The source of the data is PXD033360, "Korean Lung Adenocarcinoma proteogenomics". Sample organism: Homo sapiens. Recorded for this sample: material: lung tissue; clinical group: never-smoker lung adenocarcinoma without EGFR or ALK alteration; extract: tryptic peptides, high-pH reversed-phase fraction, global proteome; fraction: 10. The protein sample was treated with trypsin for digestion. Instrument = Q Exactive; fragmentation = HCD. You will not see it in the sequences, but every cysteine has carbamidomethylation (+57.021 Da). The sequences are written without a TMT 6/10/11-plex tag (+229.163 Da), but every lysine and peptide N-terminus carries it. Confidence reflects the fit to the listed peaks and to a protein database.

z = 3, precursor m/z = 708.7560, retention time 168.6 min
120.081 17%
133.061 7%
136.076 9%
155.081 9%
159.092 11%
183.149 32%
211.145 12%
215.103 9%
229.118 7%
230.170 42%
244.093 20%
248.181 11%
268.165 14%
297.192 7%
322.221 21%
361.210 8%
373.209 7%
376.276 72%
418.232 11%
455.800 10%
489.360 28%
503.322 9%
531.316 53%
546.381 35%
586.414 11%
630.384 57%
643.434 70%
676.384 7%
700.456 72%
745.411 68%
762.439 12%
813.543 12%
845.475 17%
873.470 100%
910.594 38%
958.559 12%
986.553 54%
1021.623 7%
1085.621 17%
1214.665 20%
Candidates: {"MGLVDQLVEPLGPGLK": "high"}
Calculated mass: 2123.2430 Da
Share of listed intensity explained: 90%
Backbone bonds with an ion: 15 of 15
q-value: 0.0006
Source protein: Trifunctional enzyme subunit alpha, mitochondrial (HADHA, P40939)
Neutral mass: 2123.246 Da
Peaks accounted for: 376.276 y1 +K | 489.360 y2 +L | 546.381 y3 +G | 643.434 y4 +P | 322.221 y4^2 | 700.456 y5 +G | 813.543 y6 +L | 910.594 y7 +P | 455.800 y7^2 | 361.210 b1 +M | 418.232 b2 +G | 531.316 b3 +L | 630.384 b4 +V | 745.411 b5 +D | 873.470 b6 +Q | 986.553 b7 +L | 1085.621 b8 +V | 1214.665 b9 +E | 1021.623 y8-H2O | 503.322 a3 | 845.475 a6 | 958.559 a7 | 155.081 GP internal | 183.149 PL-CO internal | 211.145 PL internal | 215.103 VD internal | 229.118 VE internal | 244.093 DQ internal | 268.165 PLG internal | 230.170 tag ion